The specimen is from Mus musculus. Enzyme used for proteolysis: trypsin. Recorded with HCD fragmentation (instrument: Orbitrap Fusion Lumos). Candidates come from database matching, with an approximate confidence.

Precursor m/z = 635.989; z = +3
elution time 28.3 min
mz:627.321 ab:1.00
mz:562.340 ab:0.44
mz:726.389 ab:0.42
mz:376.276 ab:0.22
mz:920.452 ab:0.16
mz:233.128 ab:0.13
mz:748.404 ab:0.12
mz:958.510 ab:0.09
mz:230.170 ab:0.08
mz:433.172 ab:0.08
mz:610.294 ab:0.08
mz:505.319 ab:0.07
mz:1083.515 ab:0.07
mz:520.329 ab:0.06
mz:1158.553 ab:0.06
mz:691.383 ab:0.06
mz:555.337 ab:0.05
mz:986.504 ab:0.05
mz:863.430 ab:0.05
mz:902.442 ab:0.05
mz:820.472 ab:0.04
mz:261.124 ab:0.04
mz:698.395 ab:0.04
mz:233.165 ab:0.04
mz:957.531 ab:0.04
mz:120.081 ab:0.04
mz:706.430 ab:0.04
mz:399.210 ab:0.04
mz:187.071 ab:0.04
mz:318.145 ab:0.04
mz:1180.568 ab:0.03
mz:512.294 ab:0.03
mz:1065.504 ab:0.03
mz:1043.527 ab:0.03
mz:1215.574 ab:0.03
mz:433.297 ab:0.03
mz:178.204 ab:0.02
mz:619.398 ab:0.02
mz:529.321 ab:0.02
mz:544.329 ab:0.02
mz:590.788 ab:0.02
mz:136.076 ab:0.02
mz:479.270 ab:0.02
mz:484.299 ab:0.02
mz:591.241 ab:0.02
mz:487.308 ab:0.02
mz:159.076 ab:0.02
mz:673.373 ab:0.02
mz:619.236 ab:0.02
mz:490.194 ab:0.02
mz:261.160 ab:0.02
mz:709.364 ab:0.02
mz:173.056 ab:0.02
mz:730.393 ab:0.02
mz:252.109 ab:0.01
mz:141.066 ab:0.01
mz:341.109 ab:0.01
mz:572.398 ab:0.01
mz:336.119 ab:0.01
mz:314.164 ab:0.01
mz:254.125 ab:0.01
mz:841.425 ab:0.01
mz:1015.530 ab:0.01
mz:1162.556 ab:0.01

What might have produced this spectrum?
RNQLDVPYGDGEGEK[TMT6plex] (99%)

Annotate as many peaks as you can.
136.076 is immonium Y, 159.076 is GE-CO internal, 173.056 is GD internal, 187.071 is GE internal, 230.170 is cleaved tag, 233.128 is PY-CO internal, 254.125 is b2-NH3, 261.124 is PY internal, 314.164 is b5^2, 318.145 is PYG internal, 336.119 is YGD internal, 376.276 is y1, 399.210 is b3, 433.172 is PYGD internal, 484.299 is a4, 487.308 is y2-H2O, 490.194 is PYGDG internal, 505.319 is y2, 512.294 is b4, 544.329 is y3-H2O, 562.340 is y3, 590.788 is y9^2, 610.294 is b5-NH3, 619.236 is PYGDGE internal, 627.321 is b5, 673.373 is y4-H2O, 691.383 is y4, 698.395 is a6, 709.364 is b6-NH3, 726.389 is b6, 730.393 is y5-H2O, 748.404 is y5, 863.430 is y6, 902.442 is y7-H2O, 920.452 is y7, 958.510 is a8, 986.504 is b8, 1015.530 is a9, 1043.527 is b9, 1065.504 is y8-H2O, 1083.515 is y8, 1158.553 is b10, 1162.556 is y9-H2O, 1180.568 is y9, 1215.574 is b11